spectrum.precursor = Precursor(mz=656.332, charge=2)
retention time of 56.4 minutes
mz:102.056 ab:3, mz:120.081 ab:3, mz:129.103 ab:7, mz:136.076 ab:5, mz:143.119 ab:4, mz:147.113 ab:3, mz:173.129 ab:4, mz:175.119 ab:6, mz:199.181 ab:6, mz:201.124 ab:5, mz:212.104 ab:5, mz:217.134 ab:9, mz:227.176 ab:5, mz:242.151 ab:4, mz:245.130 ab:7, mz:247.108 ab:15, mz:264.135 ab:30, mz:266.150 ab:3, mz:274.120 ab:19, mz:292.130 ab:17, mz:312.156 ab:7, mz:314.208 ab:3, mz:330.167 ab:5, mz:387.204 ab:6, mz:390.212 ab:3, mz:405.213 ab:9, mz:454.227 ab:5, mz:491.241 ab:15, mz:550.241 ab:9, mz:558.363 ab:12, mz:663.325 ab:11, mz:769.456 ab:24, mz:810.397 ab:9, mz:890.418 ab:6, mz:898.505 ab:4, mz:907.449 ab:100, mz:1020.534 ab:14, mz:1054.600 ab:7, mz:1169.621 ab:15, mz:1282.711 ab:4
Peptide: QYIPFLC[Carbamidomethyl]GSAR
Estimated confidence: secure
PTMs: carbamidomethylation on C7 | Share of listed intensity explained: 63% | Bonds covered: 7 of 10 | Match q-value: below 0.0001 | Protein: Elongation factor G (fusA, A0A0B7GWM9) | Location: 248-258 | Order not fixed by the main ion series: Q1-Y2, G8-A10
Identified fragments:
mz:102.056 ab:3 = unassigned, mz:120.081 ab:3 = immonium F, mz:129.103 ab:7 = unassigned, mz:136.076 ab:5 = immonium Y, mz:143.119 ab:4 = unassigned, mz:147.113 ab:3 = unassigned, mz:173.129 ab:4 = unassigned, mz:175.119 ab:6 = y1, mz:199.181 ab:6 = unassigned, mz:201.124 ab:5 = unassigned, mz:212.104 ab:5 = unassigned, mz:217.134 ab:9 = internal PF-CO, mz:227.176 ab:5 = unassigned, mz:242.151 ab:4 = unassigned, mz:245.130 ab:7 = internal PF, mz:247.108 ab:15 = unassigned, mz:264.135 ab:30 = a2, mz:266.150 ab:3 = unassigned, mz:274.120 ab:19 = b2-H2O, mz:292.130 ab:17 = b2, mz:312.156 ab:7 = unassigned, mz:314.208 ab:3 = unassigned, mz:330.167 ab:5 = unassigned, mz:387.204 ab:6 = b3-H2O, mz:390.212 ab:3 = y4, mz:405.213 ab:9 = b3, mz:454.227 ab:5 = y8 2+, mz:491.241 ab:15 = unassigned, mz:550.241 ab:9 = y5, mz:558.363 ab:12 = unassigned, mz:663.325 ab:11 = y6, mz:769.456 ab:24 = unassigned, mz:810.397 ab:9 = y7, mz:890.418 ab:6 = y8-NH3, mz:898.505 ab:4 = unassigned, mz:907.449 ab:100 = y8, mz:1020.534 ab:14 = y9, mz:1054.600 ab:7 = unassigned, mz:1169.621 ab:15 = unassigned, mz:1282.711 ab:4 = unassigned

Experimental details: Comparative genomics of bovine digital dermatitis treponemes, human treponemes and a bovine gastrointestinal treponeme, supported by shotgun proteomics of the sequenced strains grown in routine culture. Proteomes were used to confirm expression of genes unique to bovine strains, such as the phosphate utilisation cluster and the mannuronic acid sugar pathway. Sample details: material: cell pellet. Protein cleavage by trypsin. Instrument | Q Exactive.